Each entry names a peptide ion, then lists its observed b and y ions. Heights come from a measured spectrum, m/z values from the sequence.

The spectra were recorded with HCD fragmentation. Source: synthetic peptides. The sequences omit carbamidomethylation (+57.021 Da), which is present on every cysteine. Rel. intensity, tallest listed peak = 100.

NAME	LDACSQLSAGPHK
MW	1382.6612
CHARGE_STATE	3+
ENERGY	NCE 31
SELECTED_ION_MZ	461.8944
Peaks
(147.113,20) y1+ | (191.116,4) y3++ | (229.118,48) b2+ | (255.145,4) y5++
(284.172,9) y2+ | (298.661,10) y6++ | (300.155,7) b3+ | (355.203,6) y7++
(381.224,16) y3+ | (438.246,37) y4+ | (460.186,12) b4+ | (462.749,17) y9++
(509.283,42) y5+ | (542.764,37) y10++ | (547.218,4) b5+ | (578.282,31) y11++
(596.315,100) y6+ | (635.796,27) y12++ | (675.277,16) b6+ | (709.399,47) y7+
(837.458,12) y8+ | (924.490,40) y9+ | (1084.520,4) y10+

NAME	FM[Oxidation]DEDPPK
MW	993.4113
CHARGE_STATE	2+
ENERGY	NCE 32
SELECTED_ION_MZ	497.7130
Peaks
(147.113,4) y1+ | (244.166,22) y2+ | (295.111,12) b2+ | (341.218,100) y3+
(410.138,5) b3+ | (424.179,1) y7++ | (456.245,2) y4+ | (539.181,3) b4+
(585.288,2) y5+ | (654.208,9) b5+ | (700.315,17) y6+ | (751.260,1) b6+
(847.350,8) y7+

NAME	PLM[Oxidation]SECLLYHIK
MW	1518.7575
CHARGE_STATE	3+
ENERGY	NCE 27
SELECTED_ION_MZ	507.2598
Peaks
(147.113,22) y1+ | (211.144,16) b2+ | (260.197,15) y2+ | (280.663,5) y4++
(337.205,25) y5++ | (358.180,18) b3+ | (393.747,10) y6++ | (397.256,22) y3+
(445.212,10) b4+ | (473.763,11) y7++ | (560.319,100) y4+ | (574.254,31) b5+
(581.800,6) y9++ | (630.791,16) b10++ | (655.318,21) y10++ | (673.403,95) y5+
(687.333,4) b11++ | (711.860,14) y11++ | (734.285,55) b6+ | (786.487,28) y6+
(847.369,27) b7+ | (946.518,12) y7+ | (960.453,4) b8+

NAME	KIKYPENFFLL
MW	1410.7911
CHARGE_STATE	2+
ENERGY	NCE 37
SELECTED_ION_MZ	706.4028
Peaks
(132.102,39) y1+ | (242.186,36) b2+ | (245.186,100) y2+ | (370.281,24) b3+
(437.245,15) b7++ | (510.779,32) b8++ | (533.345,52) b4+ | (584.313,9) b9++
(759.440,20) b6+ | (873.483,42) b7+ | (879.461,11) y7+ | (1020.551,89) b8+
(1167.620,54) b9+

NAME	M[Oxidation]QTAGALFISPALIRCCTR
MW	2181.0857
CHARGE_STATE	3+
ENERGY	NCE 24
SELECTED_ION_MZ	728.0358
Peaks
(276.101,57) b2+ | (377.149,20) b3+ | (448.186,12) b4+ | (576.245,6) b6+
(617.313,18) y10++ | (673.855,27) y11++ | (747.389,45) y12++ | (803.931,30) y13++
(839.450,16) y14++ | (867.961,78) y15++ | (903.479,66) y16++ | (954.003,100) y17++
(1018.032,13) y18++

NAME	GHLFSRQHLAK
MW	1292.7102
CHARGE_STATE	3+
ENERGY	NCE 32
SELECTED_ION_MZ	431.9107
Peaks
(147.113,45) y1+ | (195.088,100) b2+ | (218.150,30) y2+ | (308.172,20) b3+
(331.234,7) y3+ | (349.690,1) b6++ | (413.720,4) b7++ | (455.240,2) b4+
(482.249,38) b8++ | (493.780,23) y8++ | (538.791,8) b9++ | (550.322,45) y9++
(574.310,6) b10++ | (698.373,2) b6+ | (826.432,7) b7+ | (839.485,5) y7+
(963.491,6) b8+ | (986.553,2) y8+

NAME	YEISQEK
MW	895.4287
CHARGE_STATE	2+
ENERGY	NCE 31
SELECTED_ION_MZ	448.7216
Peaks
(147.113,30) y1+ | (276.155,12) y2+ | (293.113,50) b2+ | (404.214,14) y3+
(491.246,53) y4+ | (493.229,3) b4+ | (604.330,100) y5+ | (733.373,45) y6+

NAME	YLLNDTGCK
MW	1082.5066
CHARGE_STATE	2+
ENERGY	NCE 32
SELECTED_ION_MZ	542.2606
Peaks
(147.113,3) y1+ | (277.155,36) b2+ | (307.143,8) y2+ | (364.165,10) y3+
(390.239,1) b3+ | (404.187,1) y7++ | (460.729,1) y8++ | (465.213,23) y4+
(580.240,16) y5+ | (694.282,43) y6+ | (807.367,100) y7+ | (920.451,18) y8+

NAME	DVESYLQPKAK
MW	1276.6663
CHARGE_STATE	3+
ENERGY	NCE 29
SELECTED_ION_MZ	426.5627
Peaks
(147.113,39) y1+ | (215.103,23) b2+ | (218.150,22) y2+ | (346.245,5) y3+
(424.255,5) y7++ | (443.298,100) y4+ | (467.771,4) y8++ | (532.293,3) y9++
(571.356,11) y5+ | (581.827,3) y10++ | (684.440,29) y6+ | (847.504,17) y7+

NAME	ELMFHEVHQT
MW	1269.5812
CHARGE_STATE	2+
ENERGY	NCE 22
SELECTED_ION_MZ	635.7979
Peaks
(243.134,23) b2+ | (248.124,28) y2+ | (374.174,14) b3+ | (375.680,4) y6++
(385.183,21) y3+ | (449.214,10) y7++ | (484.251,10) y4+ | (512.239,9) b8++
(514.735,40) y8++ | (521.243,7) b4+ | (571.277,14) y9++ | (576.269,100) b9++
(613.294,15) y5+ | (658.302,10) b5+ | (750.353,27) y6+ | (787.344,11) b6+
(886.413,19) b7+ | (897.421,21) y7+ | (1023.472,32) b8+ | (1028.462,13) y8+

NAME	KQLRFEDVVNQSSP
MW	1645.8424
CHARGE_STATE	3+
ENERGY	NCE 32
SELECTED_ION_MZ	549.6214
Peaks
(116.071,100) y1+ | (203.103,27) y2+ | (257.161,1) b2+ | (290.135,1) y3+
(370.245,1) b3+ | (401.732,1) b6++ | (459.246,12) b7++ | (508.780,41) b8++
(526.346,1) b4+ | (558.314,29) b9++ | (615.336,21) b10++ | (679.365,12) b11++
(722.881,4) b12++ | (766.397,2) b13++ | (802.457,1) b6+ | (917.484,5) b7+
(1016.552,6) b8+ | (1115.621,8) b9+ | (1229.664,3) b10+

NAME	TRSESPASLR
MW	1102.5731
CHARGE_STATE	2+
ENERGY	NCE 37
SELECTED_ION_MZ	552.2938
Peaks
(175.119,100) y1+ | (258.156,10) b2+ | (288.203,8) y2+ | (375.235,7) y3+
(408.696,7) b8++ | (474.231,22) b4+ | (501.770,7) y9++ | (561.263,17) b5+
(630.357,54) y6+ | (729.353,31) b7+ | (759.400,18) y7+ | (816.385,41) b8+
(846.432,98) y8+ | (929.469,23) b9+